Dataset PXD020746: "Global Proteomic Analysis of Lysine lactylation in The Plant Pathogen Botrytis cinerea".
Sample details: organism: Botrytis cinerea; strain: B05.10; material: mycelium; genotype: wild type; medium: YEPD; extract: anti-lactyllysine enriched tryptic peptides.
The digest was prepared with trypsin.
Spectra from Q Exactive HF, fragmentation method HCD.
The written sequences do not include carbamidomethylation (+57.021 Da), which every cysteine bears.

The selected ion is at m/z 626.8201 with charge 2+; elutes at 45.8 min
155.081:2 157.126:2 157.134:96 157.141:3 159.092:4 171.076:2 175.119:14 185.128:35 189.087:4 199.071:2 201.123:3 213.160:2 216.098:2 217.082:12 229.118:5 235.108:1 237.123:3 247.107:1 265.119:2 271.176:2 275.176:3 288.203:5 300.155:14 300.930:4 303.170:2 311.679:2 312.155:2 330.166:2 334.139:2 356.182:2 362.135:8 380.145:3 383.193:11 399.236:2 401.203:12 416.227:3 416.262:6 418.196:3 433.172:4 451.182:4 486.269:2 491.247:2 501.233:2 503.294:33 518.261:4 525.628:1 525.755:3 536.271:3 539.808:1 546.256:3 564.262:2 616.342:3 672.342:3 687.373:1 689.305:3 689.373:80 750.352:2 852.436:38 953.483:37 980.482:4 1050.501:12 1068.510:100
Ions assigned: 175.119 y1; 288.203 y2; 416.262 y3; 503.294 y4; 689.373 y5; 852.436 y6; 953.483 y7; 1068.510 y8; 185.128 b2; 300.155 b3; 401.203 b4; 564.262 b5; 750.352 b6; 271.176 y2-NH3; 399.236 y3-NH3; 486.269 y4-NH3; 672.342 y5-NH3; 1050.501 y8-H2O; 525.755 y8-H2O^2+; 383.193 b4-H2O; 546.256 b5-H2O; 157.134 a2; 536.271 a5; 189.087 internal-DT-CO; 199.071 internal-DT-H2O; 201.123 internal-ID-CO; 216.098 internal-SQ; 217.082 internal-DT; 229.118 internal-ID; 237.123 internal-TY-CO; 247.107 internal-TY-H2O; 265.119 internal-TY; 312.155 internal-IDT-H2O; 330.166 internal-IDT; 362.135 internal-DTY-H2O; 380.145 internal-DTY; 159.092 immonium W
Putative peptide: AIDTYWSQLR (50%); alternatively ALDTYWSQLR (50%)